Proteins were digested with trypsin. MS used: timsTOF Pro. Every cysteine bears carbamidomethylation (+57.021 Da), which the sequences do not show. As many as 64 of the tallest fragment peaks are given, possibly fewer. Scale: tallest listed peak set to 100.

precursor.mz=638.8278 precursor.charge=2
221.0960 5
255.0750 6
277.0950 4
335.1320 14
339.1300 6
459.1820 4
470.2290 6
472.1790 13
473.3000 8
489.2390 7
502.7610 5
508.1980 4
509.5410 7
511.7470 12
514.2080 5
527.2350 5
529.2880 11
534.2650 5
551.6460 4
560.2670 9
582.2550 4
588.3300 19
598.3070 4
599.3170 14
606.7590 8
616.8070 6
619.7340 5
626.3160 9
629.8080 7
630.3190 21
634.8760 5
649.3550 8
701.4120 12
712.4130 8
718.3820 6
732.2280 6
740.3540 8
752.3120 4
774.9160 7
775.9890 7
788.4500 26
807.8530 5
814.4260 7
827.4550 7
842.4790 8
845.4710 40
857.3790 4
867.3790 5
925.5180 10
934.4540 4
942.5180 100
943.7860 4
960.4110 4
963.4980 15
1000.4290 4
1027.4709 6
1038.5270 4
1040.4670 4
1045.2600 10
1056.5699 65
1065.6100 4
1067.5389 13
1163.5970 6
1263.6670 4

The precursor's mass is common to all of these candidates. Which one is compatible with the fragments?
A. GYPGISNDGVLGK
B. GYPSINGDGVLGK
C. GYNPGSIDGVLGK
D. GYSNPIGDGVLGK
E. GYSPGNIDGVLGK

Result: C, GYNPGSIDGVLGK.

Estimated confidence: almost certain
Fragment assignments: 221.0960 b2+ | 335.1320 b3+ | 472.1790 b5-NH3+ | 473.3000 y5+ | 588.3300 y6+ | 629.8080 p-H2O++ | 630.3190 p-NH3++ | 701.4120 y7+ | 788.4500 y8+ | 827.4550 y9-H2O+ | 845.4710 y9+ | 942.5180 y10+ | 1056.5699 y11+